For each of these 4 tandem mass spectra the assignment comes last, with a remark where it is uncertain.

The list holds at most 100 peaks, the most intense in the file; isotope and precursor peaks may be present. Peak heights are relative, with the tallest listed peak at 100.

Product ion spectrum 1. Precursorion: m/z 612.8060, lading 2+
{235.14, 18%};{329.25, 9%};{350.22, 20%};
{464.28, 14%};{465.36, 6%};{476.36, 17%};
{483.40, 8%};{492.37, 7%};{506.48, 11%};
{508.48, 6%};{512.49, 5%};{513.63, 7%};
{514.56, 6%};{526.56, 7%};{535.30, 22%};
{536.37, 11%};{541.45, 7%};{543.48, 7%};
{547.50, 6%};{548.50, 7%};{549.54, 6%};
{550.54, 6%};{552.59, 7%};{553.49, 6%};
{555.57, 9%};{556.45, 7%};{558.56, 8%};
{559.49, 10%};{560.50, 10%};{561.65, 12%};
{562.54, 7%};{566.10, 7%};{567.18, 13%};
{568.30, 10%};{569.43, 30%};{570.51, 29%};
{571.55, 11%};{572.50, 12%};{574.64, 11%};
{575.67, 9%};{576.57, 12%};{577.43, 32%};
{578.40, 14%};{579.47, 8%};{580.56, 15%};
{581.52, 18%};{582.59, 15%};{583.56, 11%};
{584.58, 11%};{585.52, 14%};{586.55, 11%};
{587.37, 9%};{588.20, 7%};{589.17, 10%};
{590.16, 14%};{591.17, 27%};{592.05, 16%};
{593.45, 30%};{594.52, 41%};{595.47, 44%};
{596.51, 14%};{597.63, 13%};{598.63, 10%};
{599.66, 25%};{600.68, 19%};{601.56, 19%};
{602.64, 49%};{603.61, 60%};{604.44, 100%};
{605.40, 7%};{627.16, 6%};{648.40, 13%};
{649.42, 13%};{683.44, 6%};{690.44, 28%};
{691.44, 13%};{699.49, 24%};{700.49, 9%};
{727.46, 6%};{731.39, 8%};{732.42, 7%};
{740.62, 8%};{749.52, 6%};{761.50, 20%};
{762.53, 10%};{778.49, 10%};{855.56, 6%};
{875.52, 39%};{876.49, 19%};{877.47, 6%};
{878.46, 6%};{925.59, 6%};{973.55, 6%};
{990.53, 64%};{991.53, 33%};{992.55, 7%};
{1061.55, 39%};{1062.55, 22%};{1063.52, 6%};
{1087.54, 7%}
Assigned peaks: 990.53 (y9); 603.61 (p-H2O^2); 875.52 (y8); 1061.55 (y10); 991.53 (y9 M+1); 577.43 (y5); 690.44 (y6); 1062.55 (y10 M+1); 535.30 (b5); 761.50 (y7); 350.22 (b3); 876.49 (y8 M+1); 235.14 (b2); 476.36 (y4); 578.40 (y5 M+1); 464.28 (b4); 648.40 (b6); 691.44 (y6 M+1); 762.53 (y7 M+1); 329.25 (y3); 731.39 (b7-H2O); 878.46 (b8-H2O); 749.52 (b7); 973.55 (y9-NH3)
Sequences that fit:
* [+26.0157]-HADNALTFGPR (medium, 75%)

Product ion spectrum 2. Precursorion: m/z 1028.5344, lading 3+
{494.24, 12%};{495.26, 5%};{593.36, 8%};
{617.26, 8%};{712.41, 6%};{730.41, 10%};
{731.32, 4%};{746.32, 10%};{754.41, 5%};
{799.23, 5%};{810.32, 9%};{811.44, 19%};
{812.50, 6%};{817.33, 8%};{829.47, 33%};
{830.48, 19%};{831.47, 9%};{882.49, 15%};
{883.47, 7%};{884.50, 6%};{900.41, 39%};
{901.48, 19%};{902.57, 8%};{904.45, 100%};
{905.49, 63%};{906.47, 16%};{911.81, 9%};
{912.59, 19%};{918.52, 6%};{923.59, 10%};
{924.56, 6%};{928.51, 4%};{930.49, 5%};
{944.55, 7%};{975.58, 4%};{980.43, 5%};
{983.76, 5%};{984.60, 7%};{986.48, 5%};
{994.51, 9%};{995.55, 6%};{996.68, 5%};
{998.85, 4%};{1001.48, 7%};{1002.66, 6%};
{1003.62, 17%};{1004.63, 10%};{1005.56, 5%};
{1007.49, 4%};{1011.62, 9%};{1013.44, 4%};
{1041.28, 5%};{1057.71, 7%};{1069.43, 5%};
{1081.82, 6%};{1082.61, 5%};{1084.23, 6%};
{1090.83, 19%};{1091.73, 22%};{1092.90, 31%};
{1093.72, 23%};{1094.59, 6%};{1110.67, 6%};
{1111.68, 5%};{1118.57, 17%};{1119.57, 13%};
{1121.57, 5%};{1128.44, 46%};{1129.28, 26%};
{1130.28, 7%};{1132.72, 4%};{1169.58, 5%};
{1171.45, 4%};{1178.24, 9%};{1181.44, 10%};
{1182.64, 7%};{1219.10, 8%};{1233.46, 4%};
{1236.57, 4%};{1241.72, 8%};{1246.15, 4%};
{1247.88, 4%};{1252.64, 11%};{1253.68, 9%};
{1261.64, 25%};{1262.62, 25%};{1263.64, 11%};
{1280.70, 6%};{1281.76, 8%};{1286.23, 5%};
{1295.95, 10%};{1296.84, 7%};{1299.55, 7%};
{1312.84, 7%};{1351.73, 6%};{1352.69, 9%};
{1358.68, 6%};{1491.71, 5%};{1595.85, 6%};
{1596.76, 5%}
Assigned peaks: 904.45 (y8); 905.49 (y8 M+1); 1128.44 (y21^2); 900.41 (b9); 829.47 (b8); 1092.90 (y20^2); 1261.64 (y11); 1262.62 (y11 M+1); 811.44 (b8-H2O); 901.48 (b9 M+1); 1090.83 (b21^2); 830.48 (b8 M+1); 1003.62 (y9); 1118.57 (y10); 882.49 (b9-H2O); 1119.57 (y10 M+1); 494.24 (y4); 1004.63 (y9 M+1); 730.41 (b7); 1295.95 (b25^2); 593.36 (y5); 617.26 (b6); 883.47 (b9-H2O M+1); 1595.85 (b16); 712.41 (b7-H2O); 812.50 (b8-H2O M+1); 1110.67 (b11); 1596.76 (b16 M+1); 495.26 (y4 M+1); 1111.68 (b11 M+1); 986.48 (y9-NH3); 1246.15 (b24^2); 731.32 (b7 M+1)
Sequences that fit:
* DTGTIEIVAPLSGEIVNIE[+14.0157]DVPDVVFAEK (very low, 35%)

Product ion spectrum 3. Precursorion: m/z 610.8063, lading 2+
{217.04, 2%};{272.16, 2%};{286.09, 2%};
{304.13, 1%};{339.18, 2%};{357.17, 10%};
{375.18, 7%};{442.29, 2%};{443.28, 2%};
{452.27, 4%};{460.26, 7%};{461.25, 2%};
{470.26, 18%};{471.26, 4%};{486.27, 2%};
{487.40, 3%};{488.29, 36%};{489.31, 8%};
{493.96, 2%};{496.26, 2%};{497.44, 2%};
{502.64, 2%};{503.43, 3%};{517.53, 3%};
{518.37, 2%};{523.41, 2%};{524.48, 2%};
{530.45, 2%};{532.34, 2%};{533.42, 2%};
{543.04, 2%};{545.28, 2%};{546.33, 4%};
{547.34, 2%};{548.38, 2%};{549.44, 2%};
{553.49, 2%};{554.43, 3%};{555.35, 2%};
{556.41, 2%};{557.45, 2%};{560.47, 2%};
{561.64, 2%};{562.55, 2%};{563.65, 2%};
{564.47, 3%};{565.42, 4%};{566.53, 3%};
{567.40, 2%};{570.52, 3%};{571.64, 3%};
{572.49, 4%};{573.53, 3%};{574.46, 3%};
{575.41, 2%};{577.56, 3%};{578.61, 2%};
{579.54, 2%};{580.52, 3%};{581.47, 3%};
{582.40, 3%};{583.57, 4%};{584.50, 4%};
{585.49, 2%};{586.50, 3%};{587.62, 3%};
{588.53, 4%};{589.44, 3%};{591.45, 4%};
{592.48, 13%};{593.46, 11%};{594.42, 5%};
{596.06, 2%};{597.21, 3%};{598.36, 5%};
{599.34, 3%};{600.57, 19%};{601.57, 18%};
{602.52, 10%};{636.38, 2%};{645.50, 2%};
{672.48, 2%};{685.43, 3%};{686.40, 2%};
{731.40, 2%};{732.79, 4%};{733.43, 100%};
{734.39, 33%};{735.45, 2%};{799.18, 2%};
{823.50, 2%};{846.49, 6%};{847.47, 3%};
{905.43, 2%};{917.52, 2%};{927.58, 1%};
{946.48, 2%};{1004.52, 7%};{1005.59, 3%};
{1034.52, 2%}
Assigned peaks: 733.43 (y6); 488.29 (b5); 734.39 (y6 M+1); 470.26 (b5-H2O); 357.17 (b4-H2O); 489.31 (b5 M+1); 460.26 (a5); 375.18 (b4); 1004.52 (y9); 846.49 (y7); 471.26 (b5-H2O M+1); 565.42 (y4); 1005.59 (y9 M+1); 847.47 (y7 M+1); 217.04 (b2)
Sequences that fit:
* SESAIPAE[+14.0157]QFK (fairly high, 90%)
Theoretical neutral mass: 1219.6085 Da
Mass error: -8.5 ppm

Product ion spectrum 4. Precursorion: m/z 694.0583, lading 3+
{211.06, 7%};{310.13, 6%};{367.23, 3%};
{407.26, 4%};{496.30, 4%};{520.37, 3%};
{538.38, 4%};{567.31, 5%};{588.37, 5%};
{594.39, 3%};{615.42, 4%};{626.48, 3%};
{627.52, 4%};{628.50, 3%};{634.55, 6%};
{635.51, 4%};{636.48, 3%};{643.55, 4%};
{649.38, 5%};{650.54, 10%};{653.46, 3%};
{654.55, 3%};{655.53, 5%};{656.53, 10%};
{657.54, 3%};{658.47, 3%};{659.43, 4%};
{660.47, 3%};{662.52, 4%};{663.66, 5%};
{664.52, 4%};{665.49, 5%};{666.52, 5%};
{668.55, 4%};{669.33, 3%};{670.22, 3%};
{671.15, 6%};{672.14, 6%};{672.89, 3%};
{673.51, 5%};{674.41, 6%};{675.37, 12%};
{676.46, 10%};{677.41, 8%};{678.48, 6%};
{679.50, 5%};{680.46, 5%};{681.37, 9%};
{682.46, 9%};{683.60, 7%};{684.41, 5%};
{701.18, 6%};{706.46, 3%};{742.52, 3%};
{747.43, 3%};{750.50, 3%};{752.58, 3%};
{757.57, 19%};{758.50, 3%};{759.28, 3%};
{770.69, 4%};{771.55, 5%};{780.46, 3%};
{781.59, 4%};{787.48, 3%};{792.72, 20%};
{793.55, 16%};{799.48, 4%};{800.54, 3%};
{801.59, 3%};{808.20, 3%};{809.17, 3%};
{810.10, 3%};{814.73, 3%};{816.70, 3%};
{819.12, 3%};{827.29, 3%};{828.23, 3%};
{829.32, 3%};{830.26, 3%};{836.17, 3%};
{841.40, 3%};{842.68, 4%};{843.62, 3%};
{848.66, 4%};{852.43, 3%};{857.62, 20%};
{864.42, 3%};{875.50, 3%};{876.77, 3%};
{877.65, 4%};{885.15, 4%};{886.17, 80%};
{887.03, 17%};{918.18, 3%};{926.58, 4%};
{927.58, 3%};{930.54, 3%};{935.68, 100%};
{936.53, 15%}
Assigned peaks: 935.68 (y18^2); 886.17 (y17^2); 857.62 (y16^2); 792.72 (y15^2); 757.57 (y14^2); 650.54 (y12^2); 681.37 (b14-H2O^2); 211.06 (b2); 310.13 (b3); 588.37 (y5); 930.54 (y8); 367.23 (b4)
Sequences that fit:
* [+26.0157]-LAVGEALTNIAATQIGDIKR (fairly high, 85%)
Theoretical neutral mass: 2079.1688 Da
Mass error: -7.6 ppm

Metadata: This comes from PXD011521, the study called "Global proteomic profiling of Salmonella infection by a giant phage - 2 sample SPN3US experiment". Enzyme used for proteolysis: trypsin. Acquisition was done on LTQ Orbitrap Velos. Fragment m/z values are accurate only to about 0.5.